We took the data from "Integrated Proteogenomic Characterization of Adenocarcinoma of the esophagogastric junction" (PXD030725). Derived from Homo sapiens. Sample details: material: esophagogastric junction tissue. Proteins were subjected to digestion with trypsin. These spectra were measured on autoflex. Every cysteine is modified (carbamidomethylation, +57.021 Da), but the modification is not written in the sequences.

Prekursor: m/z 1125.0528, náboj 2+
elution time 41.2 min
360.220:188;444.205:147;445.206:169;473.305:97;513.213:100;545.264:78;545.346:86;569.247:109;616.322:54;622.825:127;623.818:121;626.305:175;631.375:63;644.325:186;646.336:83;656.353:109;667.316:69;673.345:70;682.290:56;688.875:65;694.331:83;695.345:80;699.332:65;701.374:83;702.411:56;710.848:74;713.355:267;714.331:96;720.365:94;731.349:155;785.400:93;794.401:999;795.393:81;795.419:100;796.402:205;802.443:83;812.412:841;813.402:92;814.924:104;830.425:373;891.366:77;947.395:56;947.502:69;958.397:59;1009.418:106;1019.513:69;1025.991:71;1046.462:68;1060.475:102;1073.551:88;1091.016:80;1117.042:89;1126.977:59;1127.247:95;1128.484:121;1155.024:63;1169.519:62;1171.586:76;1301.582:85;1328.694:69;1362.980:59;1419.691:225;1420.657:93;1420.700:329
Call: LSQDTVSVPCQSASSASALGGVK
Conf.: 90%
PTMs: only the fixed ones
Molecular formula: C92H157N27O36S
Monoisotopic mass: 2248.1005 Da
Precursor mass error: -4.2 ppm
Intensity explained: 53%
Bond coverage: 10 of 22
Protein: Cathepsin D (CTSD, P07339)
Organism: Homo sapiens
Termini: one end was not made by the enzyme
Interpreted peaks:
794.401: y17-H2O^2
812.412: b8-H2O
830.425: b8
1420.700: y15 M+1
713.355: b7-H2O
1419.691: y15
360.220: y4
644.325: b6
626.305: b6-H2O
731.349: b7
444.205: b4
473.305: y5
714.331: b7-NH3
813.402: b8-NH3
545.264: b5
947.502: y11
631.375: y7
702.411: y8
616.322: a6